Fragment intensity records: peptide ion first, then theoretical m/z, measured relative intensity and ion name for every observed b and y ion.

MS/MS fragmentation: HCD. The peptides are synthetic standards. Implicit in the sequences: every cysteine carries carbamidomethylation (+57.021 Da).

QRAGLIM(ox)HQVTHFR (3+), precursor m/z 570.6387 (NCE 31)
175.119,47 y_1
322.187,9 y_2
393.718,7 b_7^2+
413.226,10 b_4
459.246,16 y_3
462.248,31 b_8^2+
462.744,51 y_7^2+
526.277,49 b_9^2+
536.261,9 y_8^2+
560.294,70 y_4
639.394,43 b_6
659.362,100 y_5
768.399,10 b_13^2+
786.429,29 b_7
787.421,89 y_6
923.488,17 b_8
924.480,47 y_7

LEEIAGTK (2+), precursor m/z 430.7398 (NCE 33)
147.113,42 y_1
243.134,39 b_2
248.160,12 y_2
305.182,33 y_3
372.177,9 b_3
376.219,46 y_4
489.303,23 y_5
618.346,100 y_6
747.388,74 y_7

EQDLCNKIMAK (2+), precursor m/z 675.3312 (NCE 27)
147.113,43 y_1
218.150,70 y_2
258.108,31 b_2
349.190,70 y_3
373.135,23 b_3
432.725,3 y_7^2+
462.274,26 y_4
486.219,8 b_4
489.267,30 y_8^2+
546.781,41 y_9^2+
590.369,11 y_5
610.810,38 y_10^2+
704.412,30 y_6
864.443,84 y_7
888.388,8 b_7
977.527,42 y_8
1001.472,34 b_8
1092.554,100 y_9
1132.513,30 b_9
1203.550,24 b_10

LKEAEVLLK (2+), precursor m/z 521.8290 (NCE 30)
147.113,26 y_1
242.186,38 b_2
260.197,10 y_2
371.229,11 b_3
373.281,6 y_3
465.287,65 y_8^2+
472.349,5 y_4
571.309,3 b_5
670.377,5 b_6
672.429,19 y_6
783.461,13 b_7
801.472,100 y_7
896.545,5 b_8
929.567,7 y_8

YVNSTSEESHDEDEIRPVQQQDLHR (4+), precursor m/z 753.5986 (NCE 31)
175.119,11 y_1
263.139,33 b_2
377.182,8 b_3
425.262,14 y_3
464.214,2 b_4
540.289,2 y_4
560.797,2 y_9^2+
638.847,3 y_10^2+
668.347,2 y_5
672.328,7 y_16^3+
695.389,14 y_11^2+
701.339,6 y_17^3+
744.353,11 y_18^3+
759.910,12 y_12^2+
787.367,4 y_19^3+
816.378,22 y_20^3+
817.424,8 y_13^2+
850.060,25 y_21^3+
879.071,29 y_22^3+
881.945,10 y_14^2+
917.085,100 y_23^3+
939.459,17 y_15^2+
950.108,10 y_24^3+
1007.988,11 y_16^2+
1051.504,15 y_17^2+
1116.025,9 y_18^2+
1120.586,3 y_9
1180.547,4 y_19^2+
1224.063,10 y_20^2+
1274.587,6 y_21^2+

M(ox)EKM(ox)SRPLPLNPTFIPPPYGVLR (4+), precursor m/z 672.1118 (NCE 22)
352.708,2 y_6^2+
401.235,6 y_7^2+
444.293,2 y_4
449.761,100 y_8^2+
506.303,6 y_9^2+
509.927,4 b_13^3+
558.950,1 b_14^3+
596.644,5 b_15^3+
628.995,1 b_16^3+
665.336,18 b_11^2+
678.887,2 y_12^2+
704.409,5 y_6
764.387,14 b_13^2+
801.462,15 y_7
837.921,55 b_14^2+
894.463,62 b_15^2+
898.515,73 y_8
1011.599,4 y_9
1158.667,4 y_10

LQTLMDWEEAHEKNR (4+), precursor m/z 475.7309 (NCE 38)
175.119,100 y_1
242.150,89 b_2
289.162,19 y_2
342.183,64 y_5^2+
343.198,51 b_3
377.701,33 y_6^2+
417.257,53 y_3
442.223,18 y_7^2+
506.744,21 y_8^2+
546.299,79 y_4
599.784,10 y_9^2+
683.358,42 y_5
754.395,34 y_6
883.438,18 y_7
1012.481,11 y_8

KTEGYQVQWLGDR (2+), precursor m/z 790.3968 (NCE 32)
175.119,64 y_1
230.150,21 b_2
290.146,5 y_2
347.167,51 y_3
354.172,1 b_6^2+
359.193,15 b_3
416.214,5 b_4
460.251,34 y_4
579.277,13 b_5
646.331,54 y_5
707.336,12 b_6
774.389,75 y_6
806.404,14 b_7
873.458,68 y_7
934.463,10 b_8
1001.516,65 y_8
1120.542,6 b_9
1164.580,29 y_9
1221.601,91 y_10
1233.626,7 b_10
1350.644,95 y_11
1405.675,7 b_12
1451.691,100 y_12

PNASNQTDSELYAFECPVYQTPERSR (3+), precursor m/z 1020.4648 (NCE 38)
175.119,37 y_1
212.103,83 b_2
262.151,20 y_2
283.140,52 b_3
322.677,8 y_5^2+
370.172,13 b_4
418.252,28 y_3
437.230,5 y_7^2+
484.215,10 b_5
518.762,9 y_8^2+
616.823,34 y_10^2+
644.347,27 y_5
696.838,54 y_11^2+
745.395,12 y_6
761.359,16 y_12^2+
834.894,27 y_13^2+
870.412,39 y_14^2+
873.454,6 y_7
951.944,51 y_15^2+
1008.486,49 y_16^2+
1036.517,11 y_8
1044.423,9 b_10
1073.007,15 y_17^2+
1116.523,100 y_18^2+
1157.507,7 b_11
1174.037,29 y_19^2+
1232.638,16 y_10
1392.669,12 y_11

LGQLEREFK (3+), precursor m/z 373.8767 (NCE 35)
147.113,84 y_1
171.113,24 b_2
290.166,7 y_4^2+
294.181,46 y_2
411.229,28 y_6^2+
503.769,69 y_8^2+
579.325,19 y_4
708.367,52 y_5
821.452,100 y_6

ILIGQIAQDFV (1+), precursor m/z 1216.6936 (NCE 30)
227.175,56 b_2
265.155,3 y_2
340.259,29 b_3
397.281,10 b_4
508.240,7 y_4
525.340,100 b_5
579.277,3 y_5
638.424,34 b_6
709.461,13 b_7
837.519,6 b_8
952.546,13 b_9
990.525,4 y_9

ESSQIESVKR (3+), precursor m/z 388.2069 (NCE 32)
152.111,1 y_2^2+
175.119,55 y_1
201.645,4 y_3^2+
217.082,4 b_2
245.161,24 y_4^2+
303.214,41 y_2
309.682,18 y_5^2+
366.224,24 y_6^2+
402.282,21 y_3
430.253,3 y_7^2+
432.173,1 b_4
473.769,7 y_8^2+
489.314,100 y_4
517.285,2 y_9^2+
618.357,99 y_5
731.441,38 y_6
859.500,3 y_7

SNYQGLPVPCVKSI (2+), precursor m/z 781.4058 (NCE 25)
202.082,16 b_2
219.134,4 y_2
347.229,15 y_3
365.146,13 b_3
446.297,3 y_4
493.204,5 b_4
550.226,6 b_5
606.328,3 y_5
663.310,16 b_6
680.868,5 y_12^2+
703.381,100 y_6
760.362,2 b_7
802.449,3 y_7
859.431,12 b_8
899.502,85 y_8
1012.586,7 y_9
1069.607,22 y_10
1197.666,8 y_11
1215.583,4 b_11
1360.729,3 y_12

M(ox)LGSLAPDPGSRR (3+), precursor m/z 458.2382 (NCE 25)
175.119,2 y_1
261.127,11 b_2
286.667,100 y_5^2+
318.148,2 b_3
344.180,1 y_6^2+
392.707,10 y_7^2+
405.180,2 b_4
428.225,13 y_8^2+
475.274,1 y_4
484.767,7 y_9^2+
518.264,1 b_5
528.283,10 y_10^2+
556.794,75 y_11^2+
572.326,13 y_5
589.301,3 b_6
613.336,9 y_12^2+
687.353,1 y_6
784.406,1 y_7
801.381,2 b_8